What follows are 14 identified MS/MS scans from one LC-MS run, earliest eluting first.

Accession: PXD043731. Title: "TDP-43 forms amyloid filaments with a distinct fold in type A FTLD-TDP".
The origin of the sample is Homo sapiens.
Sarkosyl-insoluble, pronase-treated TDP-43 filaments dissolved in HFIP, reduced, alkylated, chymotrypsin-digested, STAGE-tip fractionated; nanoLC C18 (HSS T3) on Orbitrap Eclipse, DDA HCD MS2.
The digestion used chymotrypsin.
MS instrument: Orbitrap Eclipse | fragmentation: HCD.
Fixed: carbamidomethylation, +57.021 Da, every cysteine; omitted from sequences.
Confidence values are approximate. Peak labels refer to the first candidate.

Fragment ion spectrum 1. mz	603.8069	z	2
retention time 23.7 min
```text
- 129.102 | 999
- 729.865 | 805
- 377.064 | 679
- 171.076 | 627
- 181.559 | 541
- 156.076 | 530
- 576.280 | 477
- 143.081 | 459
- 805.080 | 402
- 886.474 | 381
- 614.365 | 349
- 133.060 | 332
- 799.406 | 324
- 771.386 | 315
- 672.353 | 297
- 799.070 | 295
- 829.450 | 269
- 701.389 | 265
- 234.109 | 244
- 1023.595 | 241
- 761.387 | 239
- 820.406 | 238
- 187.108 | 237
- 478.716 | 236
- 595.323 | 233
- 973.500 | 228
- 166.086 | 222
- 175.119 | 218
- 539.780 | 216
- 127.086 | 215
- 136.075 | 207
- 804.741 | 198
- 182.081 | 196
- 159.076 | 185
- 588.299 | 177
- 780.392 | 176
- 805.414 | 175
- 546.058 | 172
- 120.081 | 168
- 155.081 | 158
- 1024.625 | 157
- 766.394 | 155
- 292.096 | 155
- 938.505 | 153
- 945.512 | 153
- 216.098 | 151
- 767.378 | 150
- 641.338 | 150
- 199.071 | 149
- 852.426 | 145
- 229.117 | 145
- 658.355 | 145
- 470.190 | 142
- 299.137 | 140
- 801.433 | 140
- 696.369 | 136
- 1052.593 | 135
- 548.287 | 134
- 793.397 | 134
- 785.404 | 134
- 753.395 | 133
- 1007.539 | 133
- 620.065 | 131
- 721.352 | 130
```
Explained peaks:
ion	m/z
y1	133.060
y2-18	216.098
y2	234.109
b6	614.365
b7	701.389
b8	829.450
b9	886.474
a10	945.512
b10	973.500
Candidates, best first:
- RSLGSLSQGSTN: 90%
Monoisotopic mass: 1205.6000 Da

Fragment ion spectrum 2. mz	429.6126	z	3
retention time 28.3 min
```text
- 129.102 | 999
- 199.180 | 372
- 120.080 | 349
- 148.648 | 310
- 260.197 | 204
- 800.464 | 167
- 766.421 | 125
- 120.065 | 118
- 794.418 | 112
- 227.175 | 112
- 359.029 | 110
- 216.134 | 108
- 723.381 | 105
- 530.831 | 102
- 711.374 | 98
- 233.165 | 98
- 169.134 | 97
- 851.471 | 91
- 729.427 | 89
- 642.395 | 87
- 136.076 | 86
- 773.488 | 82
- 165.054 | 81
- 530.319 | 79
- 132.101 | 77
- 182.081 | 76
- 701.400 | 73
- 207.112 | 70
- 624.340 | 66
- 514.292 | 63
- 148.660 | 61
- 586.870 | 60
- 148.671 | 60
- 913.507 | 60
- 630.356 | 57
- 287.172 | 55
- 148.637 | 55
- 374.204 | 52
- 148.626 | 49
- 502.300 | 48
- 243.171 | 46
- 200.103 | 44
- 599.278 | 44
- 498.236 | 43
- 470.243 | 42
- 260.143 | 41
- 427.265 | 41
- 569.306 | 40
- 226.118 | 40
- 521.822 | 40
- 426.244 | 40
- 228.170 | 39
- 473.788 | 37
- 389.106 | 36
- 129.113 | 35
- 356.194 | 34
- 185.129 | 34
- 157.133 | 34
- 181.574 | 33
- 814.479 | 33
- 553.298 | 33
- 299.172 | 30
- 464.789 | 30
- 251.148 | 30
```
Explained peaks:
ion	m/z
y1	132.101
a2	199.180
b2	227.175
y2-17	243.171
y2	260.197
y12(2+)	586.870
y8	773.488
Candidates, best first:
- LLASKSKGAAVKL picked at isotope +1: 85%
Monoisotopic mass: 1284.8129 Da; Protein match: Calcium/calmodulin-dependent protein kinase type II subunit delta (CAMK2D, Q13557)

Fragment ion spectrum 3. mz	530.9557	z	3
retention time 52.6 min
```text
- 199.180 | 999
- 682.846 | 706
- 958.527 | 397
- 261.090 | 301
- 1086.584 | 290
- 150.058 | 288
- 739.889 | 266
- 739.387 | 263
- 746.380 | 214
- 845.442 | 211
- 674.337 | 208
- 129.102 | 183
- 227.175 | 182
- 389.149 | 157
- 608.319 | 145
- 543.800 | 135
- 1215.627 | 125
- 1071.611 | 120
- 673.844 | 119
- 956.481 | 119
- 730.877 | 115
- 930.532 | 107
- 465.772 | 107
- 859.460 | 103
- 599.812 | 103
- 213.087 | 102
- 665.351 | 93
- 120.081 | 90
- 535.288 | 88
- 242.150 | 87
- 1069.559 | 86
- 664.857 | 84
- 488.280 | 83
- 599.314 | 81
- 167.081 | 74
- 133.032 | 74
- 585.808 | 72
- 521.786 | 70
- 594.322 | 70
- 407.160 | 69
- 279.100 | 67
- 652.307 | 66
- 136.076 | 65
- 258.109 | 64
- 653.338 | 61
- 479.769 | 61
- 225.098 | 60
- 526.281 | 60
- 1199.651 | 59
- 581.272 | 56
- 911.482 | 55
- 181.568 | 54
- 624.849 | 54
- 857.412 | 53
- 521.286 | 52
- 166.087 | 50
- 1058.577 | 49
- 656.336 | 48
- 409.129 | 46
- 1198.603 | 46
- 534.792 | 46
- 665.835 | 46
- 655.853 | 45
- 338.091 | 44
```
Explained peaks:
ion	m/z
y1	150.058
a2	199.180
b2	227.175
internal LQ	242.150
internal QE	258.109
y2-18	261.090
y2	279.100
y3-18	389.149
y3	407.160
y12-18(2+)	673.844
y12-17(2+)	674.337
y12(2+)	682.846
y13-17(2+)	730.877
y13(2+)	739.387
y13(2+) M+1	739.889
b10	1071.611
Candidates, best first:
- IIGTTSRKDVLQEM: 90%
Monoisotopic mass: 1589.8447 Da; Protein match: Vesicle-fusing ATPase (NSF, P46459)

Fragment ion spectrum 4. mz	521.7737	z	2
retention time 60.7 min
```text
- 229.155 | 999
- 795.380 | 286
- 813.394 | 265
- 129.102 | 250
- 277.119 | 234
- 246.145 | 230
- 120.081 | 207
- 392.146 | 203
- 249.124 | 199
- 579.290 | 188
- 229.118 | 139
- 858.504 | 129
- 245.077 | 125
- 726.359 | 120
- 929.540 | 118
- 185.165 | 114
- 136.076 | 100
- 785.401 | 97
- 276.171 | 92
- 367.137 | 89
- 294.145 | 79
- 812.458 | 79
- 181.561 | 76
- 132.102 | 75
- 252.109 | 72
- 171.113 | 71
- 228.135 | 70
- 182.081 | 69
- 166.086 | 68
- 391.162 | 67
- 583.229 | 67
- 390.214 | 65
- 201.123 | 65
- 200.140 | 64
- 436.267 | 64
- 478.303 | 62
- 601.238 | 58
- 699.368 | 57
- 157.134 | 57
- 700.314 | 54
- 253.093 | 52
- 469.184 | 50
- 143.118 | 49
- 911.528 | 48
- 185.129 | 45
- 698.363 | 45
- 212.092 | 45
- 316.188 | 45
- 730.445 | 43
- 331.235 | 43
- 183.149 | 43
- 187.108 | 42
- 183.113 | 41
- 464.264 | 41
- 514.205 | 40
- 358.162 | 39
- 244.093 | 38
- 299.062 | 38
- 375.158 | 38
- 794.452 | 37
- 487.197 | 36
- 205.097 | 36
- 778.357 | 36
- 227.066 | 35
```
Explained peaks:
ion	m/z
F immonium	120.081
y1	132.102
a2	185.165
y2	229.155
y3	316.188
internal NHD	367.137
a4	436.267
b4	464.264
internal HDFS	487.197
internal NHDF	514.205
b5	579.290
a6	698.363
a6 M+1	699.368
b6	726.359
a7	785.401
b7-18	795.380
b7	813.394
Candidates, best first:
- LVNHDFSPL picked at isotope +1: 99%
Monoisotopic mass: 1040.5291 Da; Protein match: ER lumen protein-retaining receptor 2 (KDELR2, P33947)

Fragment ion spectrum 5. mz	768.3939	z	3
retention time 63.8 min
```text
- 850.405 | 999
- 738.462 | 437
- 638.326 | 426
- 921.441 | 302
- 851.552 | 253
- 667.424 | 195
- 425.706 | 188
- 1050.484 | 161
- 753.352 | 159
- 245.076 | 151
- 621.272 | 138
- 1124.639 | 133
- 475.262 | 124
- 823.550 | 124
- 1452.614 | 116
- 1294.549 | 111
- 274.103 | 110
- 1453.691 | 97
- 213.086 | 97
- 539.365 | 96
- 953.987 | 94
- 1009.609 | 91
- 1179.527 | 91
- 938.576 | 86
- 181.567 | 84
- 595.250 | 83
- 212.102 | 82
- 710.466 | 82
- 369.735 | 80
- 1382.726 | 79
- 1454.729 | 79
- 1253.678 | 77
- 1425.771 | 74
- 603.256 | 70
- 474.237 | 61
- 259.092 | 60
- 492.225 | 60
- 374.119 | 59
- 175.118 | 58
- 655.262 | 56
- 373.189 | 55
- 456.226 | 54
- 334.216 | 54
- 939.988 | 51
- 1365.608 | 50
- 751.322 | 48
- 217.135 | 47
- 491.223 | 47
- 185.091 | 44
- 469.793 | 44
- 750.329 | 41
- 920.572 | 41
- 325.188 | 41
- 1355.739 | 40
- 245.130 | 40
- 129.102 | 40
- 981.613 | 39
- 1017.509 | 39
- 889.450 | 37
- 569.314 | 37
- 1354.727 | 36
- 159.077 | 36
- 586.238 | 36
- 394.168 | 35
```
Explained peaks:
ion	m/z
internal SA	159.077
y1	175.118
internal PD-28	185.091
internal PD	213.086
internal DE	245.076
internal EE	259.092
internal SAD	274.103
b6(2+)	334.216
b7(2+)	369.735
internal DEE	374.119
y8(2+)	425.706
b9(2+)	469.793
y5	475.262
b5	539.365
y6	638.326
b6	667.424
a7	710.466
b7	738.462
y7	753.352
a8	823.550
y8	850.405
b8	851.552
b9-18	920.572
y9	921.441
b9	938.576
a10	981.613
b10	1009.609
y10	1050.484
b11	1124.639
y11	1179.527
b12	1253.678
y12	1294.549
a13	1354.727
a13 M+1	1355.739
b13	1382.726
y14	1452.614
Candidates, best first:
- LRVAVQAISADEEAPDYGSGVR: 99%
Monoisotopic mass: 2302.1553 Da; Protein match: Kinesin-like protein KIF1A (KIF1A, Q12756)

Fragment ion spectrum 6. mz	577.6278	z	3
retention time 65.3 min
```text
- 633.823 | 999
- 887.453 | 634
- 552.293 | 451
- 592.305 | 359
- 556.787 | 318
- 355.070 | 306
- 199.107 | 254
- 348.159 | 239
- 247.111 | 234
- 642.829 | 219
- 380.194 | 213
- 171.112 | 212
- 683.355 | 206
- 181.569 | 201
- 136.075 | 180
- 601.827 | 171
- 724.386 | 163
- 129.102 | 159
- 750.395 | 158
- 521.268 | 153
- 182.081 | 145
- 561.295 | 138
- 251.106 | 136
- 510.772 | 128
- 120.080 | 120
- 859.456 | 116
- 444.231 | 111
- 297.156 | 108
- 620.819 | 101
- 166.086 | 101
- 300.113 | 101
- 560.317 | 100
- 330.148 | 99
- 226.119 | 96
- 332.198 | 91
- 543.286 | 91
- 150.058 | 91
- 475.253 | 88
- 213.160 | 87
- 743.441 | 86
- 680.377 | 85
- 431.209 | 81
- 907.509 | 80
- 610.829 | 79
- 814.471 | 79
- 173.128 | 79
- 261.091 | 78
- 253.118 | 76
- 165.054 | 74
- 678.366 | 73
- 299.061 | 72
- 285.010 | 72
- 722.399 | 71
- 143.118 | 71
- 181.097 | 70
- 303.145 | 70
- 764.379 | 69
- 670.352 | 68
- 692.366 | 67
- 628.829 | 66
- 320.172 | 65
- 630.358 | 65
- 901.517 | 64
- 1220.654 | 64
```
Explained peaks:
ion	m/z
F immonium	120.080
Y immonium	136.075
y1	150.058
internal PT-28	171.112
internal PT-18	181.097
internal PT	199.107
internal PGA	226.119
y2	251.106
internal PGAA	297.156
b2-17	303.145
b2	320.172
y3-18	330.148
y3	348.159
b7(2+)	444.231
b9(2+)	521.268
b10(2+)	556.787
b11(2+)	592.305
b12-18(2+)	633.823
b12(2+)	642.829
b13-18(2+)	683.355
b13(2+)	692.366
a6	722.399
b6	750.395
a7	859.456
b7	887.453
Candidates, best first:
- YRPSFVHPGAATVPTM: 99%
Monoisotopic mass: 1729.8610 Da; Protein match: DAZ-associated protein 2 (DAZAP2, Q15038)

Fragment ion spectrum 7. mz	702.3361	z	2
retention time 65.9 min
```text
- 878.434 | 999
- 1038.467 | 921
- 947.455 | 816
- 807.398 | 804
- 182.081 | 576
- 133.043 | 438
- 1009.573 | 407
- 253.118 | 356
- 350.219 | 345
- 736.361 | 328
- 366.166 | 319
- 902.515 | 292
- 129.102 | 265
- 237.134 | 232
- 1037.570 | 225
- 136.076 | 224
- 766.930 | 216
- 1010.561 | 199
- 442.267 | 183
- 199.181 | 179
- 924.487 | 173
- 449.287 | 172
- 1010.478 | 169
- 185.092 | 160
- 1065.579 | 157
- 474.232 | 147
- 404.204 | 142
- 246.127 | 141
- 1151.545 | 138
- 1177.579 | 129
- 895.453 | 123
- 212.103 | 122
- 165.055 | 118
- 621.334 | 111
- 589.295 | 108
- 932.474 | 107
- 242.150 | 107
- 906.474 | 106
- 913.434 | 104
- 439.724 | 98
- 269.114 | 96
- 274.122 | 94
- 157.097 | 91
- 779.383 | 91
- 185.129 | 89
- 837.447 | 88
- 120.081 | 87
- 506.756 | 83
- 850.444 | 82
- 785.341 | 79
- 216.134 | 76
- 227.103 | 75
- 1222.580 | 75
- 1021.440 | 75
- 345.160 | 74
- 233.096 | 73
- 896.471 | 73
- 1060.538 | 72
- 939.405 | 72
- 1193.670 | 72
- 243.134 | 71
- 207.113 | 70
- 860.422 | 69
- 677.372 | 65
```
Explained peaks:
ion	m/z
internal VG-28	129.102
C(cam) immonium	133.043
Y immonium	136.076
internal VG	157.097
y1	182.081
internal IA	185.129
b2	237.134
internal CI-28	246.127
y2	253.118
internal CI	274.122
internal ACI	345.160
b3	350.219
b8(2+)	404.204
b9(2+)	439.724
b4	449.287
b6	621.334
b7	736.361
b8	807.398
a9	850.444
b9-18	860.422
b9	878.434
a10	1010.478
b10	1038.467
b11	1151.545
b12	1222.580
Candidates, best first:
- VHLVGDDAACIAY: 99%
Monoisotopic mass: 1402.6551 Da; Protein match: Calcium/calmodulin-dependent protein kinase type II subunit delta (CAMK2D, Q13557)

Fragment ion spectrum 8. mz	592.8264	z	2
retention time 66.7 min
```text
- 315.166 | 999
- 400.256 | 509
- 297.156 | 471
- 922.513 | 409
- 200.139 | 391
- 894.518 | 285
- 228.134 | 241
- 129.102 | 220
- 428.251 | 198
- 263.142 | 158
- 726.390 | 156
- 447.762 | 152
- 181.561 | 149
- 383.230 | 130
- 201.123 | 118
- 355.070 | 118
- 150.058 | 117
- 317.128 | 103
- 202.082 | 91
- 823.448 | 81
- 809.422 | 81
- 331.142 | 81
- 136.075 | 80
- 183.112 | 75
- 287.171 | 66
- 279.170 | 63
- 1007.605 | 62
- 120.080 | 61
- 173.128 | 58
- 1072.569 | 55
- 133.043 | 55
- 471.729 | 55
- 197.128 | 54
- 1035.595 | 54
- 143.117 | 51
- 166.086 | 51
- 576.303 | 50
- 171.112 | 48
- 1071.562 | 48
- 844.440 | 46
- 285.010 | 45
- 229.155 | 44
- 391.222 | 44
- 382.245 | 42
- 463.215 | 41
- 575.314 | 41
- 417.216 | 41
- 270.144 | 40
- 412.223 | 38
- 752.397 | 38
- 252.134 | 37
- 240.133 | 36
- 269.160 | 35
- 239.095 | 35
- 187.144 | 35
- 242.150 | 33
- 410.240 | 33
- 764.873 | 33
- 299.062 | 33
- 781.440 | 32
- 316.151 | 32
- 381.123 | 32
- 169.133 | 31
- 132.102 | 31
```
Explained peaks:
ion	m/z
a2	143.117
y1	150.058
b2	171.112
a3	200.139
b3	228.134
y2	263.142
b8(2+)	412.223
b7	726.390
b8	823.448
y7	844.440
a9	894.518
b9	922.513
a10	1007.605
b10	1035.595
y10	1071.562
y10 M+1	1072.569
Candidates, best first:
- LGGINRDPVLM: 99%
Monoisotopic mass: 1183.6383 Da; Protein match: Coronin-2B (CORO2B, Q9UQ03)

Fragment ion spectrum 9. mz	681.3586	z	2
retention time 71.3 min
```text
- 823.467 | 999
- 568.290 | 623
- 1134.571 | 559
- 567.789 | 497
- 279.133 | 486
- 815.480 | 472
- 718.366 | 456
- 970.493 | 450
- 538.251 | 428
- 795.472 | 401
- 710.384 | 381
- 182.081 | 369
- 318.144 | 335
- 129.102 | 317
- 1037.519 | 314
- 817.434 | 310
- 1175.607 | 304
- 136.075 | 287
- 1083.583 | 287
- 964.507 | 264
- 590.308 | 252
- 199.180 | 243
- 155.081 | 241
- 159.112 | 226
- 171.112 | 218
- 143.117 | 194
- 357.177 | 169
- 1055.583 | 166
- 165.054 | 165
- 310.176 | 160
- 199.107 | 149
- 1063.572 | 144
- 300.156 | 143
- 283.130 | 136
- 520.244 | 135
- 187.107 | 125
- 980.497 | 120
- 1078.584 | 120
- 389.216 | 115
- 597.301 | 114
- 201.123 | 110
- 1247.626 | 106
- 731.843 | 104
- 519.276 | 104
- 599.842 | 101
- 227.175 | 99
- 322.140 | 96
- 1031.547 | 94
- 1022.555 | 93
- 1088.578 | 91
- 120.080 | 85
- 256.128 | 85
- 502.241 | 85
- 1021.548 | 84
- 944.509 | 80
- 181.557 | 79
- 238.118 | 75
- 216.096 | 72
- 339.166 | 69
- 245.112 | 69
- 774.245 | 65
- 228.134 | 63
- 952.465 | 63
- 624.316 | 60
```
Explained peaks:
ion	m/z
Y immonium	136.075
y1	182.081
internal PTG-18	238.118
internal PTG	256.128
y2	283.130
y3-18	322.140
internal PTGT	357.177
y5-18	520.244
y5	538.251
b5	597.301
y11(2+)	624.316
b6	710.384
a7	795.472
b7	823.467
b10	1078.584
y11	1247.626
Candidates, best first:
- IPDRDLIPTGTY picked at isotope +1: 99%
Monoisotopic mass: 1359.7034 Da; Protein match: Interleukin-1 receptor accessory protein-like 1 (IL1RAPL1, Q9NZN1)

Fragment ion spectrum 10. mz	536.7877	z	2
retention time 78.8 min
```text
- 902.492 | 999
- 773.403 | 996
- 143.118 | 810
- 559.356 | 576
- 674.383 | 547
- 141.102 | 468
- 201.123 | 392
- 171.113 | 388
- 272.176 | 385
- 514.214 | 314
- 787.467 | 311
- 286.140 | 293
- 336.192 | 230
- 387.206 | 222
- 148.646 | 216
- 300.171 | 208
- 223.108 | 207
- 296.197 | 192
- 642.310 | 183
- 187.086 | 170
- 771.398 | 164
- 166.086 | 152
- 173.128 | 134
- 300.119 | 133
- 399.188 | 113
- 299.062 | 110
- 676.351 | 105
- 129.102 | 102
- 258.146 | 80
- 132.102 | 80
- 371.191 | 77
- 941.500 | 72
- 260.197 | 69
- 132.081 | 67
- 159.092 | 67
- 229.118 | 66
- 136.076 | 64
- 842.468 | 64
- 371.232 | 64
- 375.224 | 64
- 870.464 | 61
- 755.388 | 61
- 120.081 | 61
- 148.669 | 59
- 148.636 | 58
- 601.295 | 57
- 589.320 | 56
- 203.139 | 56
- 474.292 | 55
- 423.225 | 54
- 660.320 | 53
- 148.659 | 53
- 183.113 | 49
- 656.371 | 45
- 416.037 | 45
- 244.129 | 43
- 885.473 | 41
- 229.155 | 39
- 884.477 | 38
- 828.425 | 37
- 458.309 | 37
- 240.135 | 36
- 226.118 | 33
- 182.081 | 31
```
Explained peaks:
ion	m/z
y1	132.102
W immonium	159.092
y2	260.197
a2	272.176
internal PSD	300.119
b2	300.171
y3	375.224
y7(2+)	387.206
internal PSDV	399.188
y4	474.292
internal PSDVD	514.214
y5	589.320
internal PSDVDK	642.310
y6	676.351
y7-18	755.388
y7	773.403
Candidates, best first:
- LWPSDVDKL: 99%
Monoisotopic mass: 1071.5601 Da; Protein match: 2',3'-cyclic-nucleotide 3'-phosphodiesterase (CNP, P09543)

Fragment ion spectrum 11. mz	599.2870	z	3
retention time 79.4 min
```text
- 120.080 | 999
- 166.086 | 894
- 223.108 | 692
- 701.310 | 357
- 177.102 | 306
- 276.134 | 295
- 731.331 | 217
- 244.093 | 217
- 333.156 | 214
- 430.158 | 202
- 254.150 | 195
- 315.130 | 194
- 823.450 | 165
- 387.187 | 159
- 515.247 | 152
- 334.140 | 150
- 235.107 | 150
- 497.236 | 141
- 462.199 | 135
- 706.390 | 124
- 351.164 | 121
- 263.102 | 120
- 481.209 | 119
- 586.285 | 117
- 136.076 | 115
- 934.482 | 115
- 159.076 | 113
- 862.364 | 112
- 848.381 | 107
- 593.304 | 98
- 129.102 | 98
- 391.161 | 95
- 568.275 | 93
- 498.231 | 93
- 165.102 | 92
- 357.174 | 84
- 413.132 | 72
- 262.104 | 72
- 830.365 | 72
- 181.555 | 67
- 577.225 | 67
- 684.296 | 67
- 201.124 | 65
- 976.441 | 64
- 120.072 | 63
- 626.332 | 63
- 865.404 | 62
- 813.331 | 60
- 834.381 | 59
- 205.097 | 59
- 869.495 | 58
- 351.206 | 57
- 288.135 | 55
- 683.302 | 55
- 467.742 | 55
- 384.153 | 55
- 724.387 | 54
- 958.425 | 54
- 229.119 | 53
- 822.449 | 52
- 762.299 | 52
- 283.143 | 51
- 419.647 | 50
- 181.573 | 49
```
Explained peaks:
ion	m/z
F immonium	120.080
y1	166.086
y8(2+)	467.742
y5	593.304
y6	706.390
b7	731.331
a8	834.381
b8	862.364
y8	934.482
Candidates, best first:
- REGTGTEMPMIGDRVF: 90%
Monoisotopic mass: 1794.8393 Da; Protein match: Peptidyl-prolyl cis-trans isomerase FKBP4 (FKBP4, Q02790)

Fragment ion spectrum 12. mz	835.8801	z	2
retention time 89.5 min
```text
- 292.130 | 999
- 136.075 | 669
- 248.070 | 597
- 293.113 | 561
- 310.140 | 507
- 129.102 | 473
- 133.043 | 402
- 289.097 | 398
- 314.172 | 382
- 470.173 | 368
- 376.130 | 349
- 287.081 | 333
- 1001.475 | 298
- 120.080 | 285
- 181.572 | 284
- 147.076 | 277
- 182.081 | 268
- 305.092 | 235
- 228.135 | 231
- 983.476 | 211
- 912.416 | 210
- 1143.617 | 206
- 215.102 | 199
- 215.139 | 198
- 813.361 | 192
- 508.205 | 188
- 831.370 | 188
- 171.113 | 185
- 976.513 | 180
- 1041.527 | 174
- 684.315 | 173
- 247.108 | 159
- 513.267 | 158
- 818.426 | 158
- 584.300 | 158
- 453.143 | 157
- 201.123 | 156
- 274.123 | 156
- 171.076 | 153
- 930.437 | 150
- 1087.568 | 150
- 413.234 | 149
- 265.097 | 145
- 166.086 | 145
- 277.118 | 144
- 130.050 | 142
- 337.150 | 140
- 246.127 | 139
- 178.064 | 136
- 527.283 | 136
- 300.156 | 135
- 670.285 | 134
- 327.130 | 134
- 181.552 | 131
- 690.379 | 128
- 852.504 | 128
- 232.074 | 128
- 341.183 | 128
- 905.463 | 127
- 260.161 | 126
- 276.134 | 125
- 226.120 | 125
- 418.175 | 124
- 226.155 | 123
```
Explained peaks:
ion	m/z
C(cam) immonium	133.043
Y immonium	136.075
y1	182.081
internal LGG	228.135
b3-18	287.081
y2-18	292.130
y2-17	293.113
internal GLE	300.156
b3	305.092
y2	310.140
internal SCQ	376.130
b4	418.175
y3-17	453.143
y3	470.173
y5	670.285
b8-18	684.315
b9-18	813.361
b9	831.370
b10-18	912.416
b10	930.437
b11	1001.475
Candidates, best first:
- GSCLGGGLEVAISCQY: 99%
Monoisotopic mass: 1669.7440 Da; Protein match: Trifunctional enzyme subunit alpha, mitochondrial (HADHA, P40939)

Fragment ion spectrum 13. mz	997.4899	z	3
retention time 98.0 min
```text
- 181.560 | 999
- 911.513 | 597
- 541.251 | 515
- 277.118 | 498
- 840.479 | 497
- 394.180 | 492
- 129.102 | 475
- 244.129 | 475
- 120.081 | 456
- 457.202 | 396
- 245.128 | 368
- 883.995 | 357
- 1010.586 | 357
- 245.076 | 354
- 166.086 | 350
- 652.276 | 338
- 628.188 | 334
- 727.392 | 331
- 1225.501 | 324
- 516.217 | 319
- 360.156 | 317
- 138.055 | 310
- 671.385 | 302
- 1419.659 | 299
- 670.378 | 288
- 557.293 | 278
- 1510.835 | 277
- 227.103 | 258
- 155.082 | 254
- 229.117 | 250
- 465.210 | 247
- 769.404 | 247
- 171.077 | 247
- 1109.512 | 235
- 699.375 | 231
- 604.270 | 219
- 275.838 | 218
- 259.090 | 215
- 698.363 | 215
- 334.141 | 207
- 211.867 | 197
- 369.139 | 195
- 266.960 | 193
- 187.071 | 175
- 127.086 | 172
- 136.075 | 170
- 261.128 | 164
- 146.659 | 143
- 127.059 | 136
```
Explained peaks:
ion	m/z
F immonium	120.081
y1	166.086
b2-17	227.103
b2	244.129
y2-18	277.118
internal MID	360.156
b5	557.293
y5	652.276
b6	670.378
b6 M+1	671.385
b7	727.392
b8	840.479
b9	911.513
b10	1010.586
Candidates, best first:
- KDLAEIGIAVGNNDVKQPEGTGMIDEEF picked at isotope +1: 90%
Monoisotopic mass: 2988.4386 Da; Protein match: Kinesin-1 heavy chain (KIF5B, P33176)

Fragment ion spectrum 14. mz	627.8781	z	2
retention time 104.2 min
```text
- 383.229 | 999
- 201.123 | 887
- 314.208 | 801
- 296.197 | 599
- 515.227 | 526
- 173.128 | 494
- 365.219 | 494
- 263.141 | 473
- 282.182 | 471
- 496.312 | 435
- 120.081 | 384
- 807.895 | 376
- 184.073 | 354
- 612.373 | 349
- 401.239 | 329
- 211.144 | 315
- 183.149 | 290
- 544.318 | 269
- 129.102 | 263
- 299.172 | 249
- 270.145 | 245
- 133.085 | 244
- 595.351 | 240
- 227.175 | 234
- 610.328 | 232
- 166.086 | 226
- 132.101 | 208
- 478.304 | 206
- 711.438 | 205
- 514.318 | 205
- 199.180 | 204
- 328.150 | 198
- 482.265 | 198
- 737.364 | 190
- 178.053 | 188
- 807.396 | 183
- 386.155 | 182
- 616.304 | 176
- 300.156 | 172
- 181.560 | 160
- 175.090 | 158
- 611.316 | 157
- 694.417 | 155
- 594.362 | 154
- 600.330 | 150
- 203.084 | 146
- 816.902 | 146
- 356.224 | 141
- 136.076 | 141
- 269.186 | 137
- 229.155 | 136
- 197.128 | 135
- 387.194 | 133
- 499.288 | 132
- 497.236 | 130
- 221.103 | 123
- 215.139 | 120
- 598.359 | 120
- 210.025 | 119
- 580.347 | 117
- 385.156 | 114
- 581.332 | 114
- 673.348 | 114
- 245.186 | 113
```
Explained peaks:
ion	m/z
y1	132.101
a2	173.128
b2	201.123
y2	263.141
internal PIA	282.182
b3-18	296.197
internal LAN	299.172
b3	314.208
b5-17	482.265
b5	499.288
y5	544.318
b6-18	594.362
b6-17	595.351
b6	612.373
b7-17	694.417
b7	711.438
Candidates, best first:
- SLLANIVPIAML: 90%
Monoisotopic mass: 1253.7417 Da